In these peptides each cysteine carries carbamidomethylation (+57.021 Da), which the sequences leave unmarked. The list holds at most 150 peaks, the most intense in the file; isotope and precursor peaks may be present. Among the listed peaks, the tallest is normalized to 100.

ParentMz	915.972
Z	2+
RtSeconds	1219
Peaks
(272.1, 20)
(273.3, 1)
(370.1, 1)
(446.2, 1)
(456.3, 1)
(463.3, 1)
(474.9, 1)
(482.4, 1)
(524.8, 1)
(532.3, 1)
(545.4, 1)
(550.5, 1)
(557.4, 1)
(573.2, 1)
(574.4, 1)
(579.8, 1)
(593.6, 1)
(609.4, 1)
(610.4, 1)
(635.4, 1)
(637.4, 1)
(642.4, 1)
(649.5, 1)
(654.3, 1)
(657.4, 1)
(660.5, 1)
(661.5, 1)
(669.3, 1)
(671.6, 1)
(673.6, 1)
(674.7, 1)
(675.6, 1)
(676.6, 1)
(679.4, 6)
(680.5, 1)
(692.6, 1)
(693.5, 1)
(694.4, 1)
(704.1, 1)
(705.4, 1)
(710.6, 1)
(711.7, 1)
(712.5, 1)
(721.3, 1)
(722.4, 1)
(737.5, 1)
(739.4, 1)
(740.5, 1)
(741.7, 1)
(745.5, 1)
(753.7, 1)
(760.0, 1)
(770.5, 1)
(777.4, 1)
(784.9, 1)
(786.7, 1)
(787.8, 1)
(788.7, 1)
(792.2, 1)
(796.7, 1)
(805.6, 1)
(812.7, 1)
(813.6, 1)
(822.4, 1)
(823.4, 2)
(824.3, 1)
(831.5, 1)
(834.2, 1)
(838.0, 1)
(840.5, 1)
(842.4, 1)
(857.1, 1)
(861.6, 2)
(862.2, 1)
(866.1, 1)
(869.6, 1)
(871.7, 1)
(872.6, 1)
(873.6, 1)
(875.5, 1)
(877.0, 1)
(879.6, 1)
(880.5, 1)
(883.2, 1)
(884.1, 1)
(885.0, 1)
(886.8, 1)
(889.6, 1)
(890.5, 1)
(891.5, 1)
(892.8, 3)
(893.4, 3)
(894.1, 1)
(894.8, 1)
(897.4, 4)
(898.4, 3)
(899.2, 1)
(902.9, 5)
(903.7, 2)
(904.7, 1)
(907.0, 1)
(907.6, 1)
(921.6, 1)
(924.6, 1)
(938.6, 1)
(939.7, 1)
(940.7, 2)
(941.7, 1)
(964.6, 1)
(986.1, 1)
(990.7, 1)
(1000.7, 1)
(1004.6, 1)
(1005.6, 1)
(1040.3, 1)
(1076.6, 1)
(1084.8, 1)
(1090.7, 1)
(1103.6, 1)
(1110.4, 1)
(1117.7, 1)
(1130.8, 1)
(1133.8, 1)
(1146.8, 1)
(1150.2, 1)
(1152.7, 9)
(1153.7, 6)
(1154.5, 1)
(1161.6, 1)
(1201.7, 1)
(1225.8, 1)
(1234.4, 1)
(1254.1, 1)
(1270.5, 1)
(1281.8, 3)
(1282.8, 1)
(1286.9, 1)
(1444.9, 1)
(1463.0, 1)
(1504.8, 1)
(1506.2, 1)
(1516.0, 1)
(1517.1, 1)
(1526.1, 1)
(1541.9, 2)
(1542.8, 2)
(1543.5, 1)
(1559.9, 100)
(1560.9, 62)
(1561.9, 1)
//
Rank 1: AVRETLAAKPDEYDPR, 0.90
Modified residues: none; Theoretical neutral mass: 1829.9272 Da; Bonds covered: 4 of 15; Protein match: Probable fructose-bisphosphate aldolase (fbaA, P13243); Protein positions: 243-258
Matched peaks: b14 (1559.9) | b14 isotope (1560.9) | y2 (272.1) | b11 (1152.7) | b11 isotope (1153.7) | y5 (679.4) | b12 (1281.8) | b9 (940.7) | b12 isotope (1282.8) | y5 isotope (680.5) | b9 isotope (941.7)

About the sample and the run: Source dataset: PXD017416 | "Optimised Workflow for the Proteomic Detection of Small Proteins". Sample organism: Bacillus subtilis subsp. subtilis str. 168. Experimental condition: strain: 168 trp+; material: cells (intracellular proteins); extract: Arg-C digest; method: LTQ Orbitrap Elite, CID. These are CID spectra. Fragments were measured at unit resolution, so match them within 0.5 m/z.